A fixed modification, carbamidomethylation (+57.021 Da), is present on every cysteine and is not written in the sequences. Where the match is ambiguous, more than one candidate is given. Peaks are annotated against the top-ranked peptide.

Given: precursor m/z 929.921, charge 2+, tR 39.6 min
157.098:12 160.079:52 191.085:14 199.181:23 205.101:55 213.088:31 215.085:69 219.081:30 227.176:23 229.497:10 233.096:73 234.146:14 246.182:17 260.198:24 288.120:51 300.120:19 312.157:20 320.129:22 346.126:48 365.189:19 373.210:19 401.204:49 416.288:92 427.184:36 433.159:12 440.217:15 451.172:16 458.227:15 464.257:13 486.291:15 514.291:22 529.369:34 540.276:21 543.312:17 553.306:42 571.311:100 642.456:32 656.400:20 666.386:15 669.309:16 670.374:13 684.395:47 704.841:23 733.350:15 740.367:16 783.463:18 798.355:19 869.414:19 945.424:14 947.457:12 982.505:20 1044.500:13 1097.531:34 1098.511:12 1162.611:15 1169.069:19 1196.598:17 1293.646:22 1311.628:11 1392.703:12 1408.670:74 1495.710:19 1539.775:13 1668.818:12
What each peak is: {"205.101": "a2+", "215.085": "b2-H2O+", "233.096": "b2+", "234.146": "y2+", "300.120": "int SPD", "312.157": "int PDV", "320.129": "int TMS", "346.126": "b3-H2O+", "365.189": "y3+", "427.184": "int PDVD", "433.159": "b4-H2O+", "451.172": "b4+", "464.257": "y4+", "704.841": "y12++", "740.367": "y6+", "869.414": "y7+", "982.505": "y8+", "1097.531": "y9+", "1196.598": "y10+", "1311.628": "y11+", "1408.670": "y12+", "1495.710": "y13+"}
Best hit: MTMSPDVDLEEFVMSK - 99%
Calculated mass: 1857.8199 Da
Matched intensity: 38%
Backbone bonds with an ion: 12 of 15
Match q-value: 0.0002
Neutral mass: 1857.827 Da

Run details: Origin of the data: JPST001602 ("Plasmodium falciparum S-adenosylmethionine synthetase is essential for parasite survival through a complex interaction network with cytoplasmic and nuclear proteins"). The digesting enzyme was trypsin. Fragmentation technique: HCD.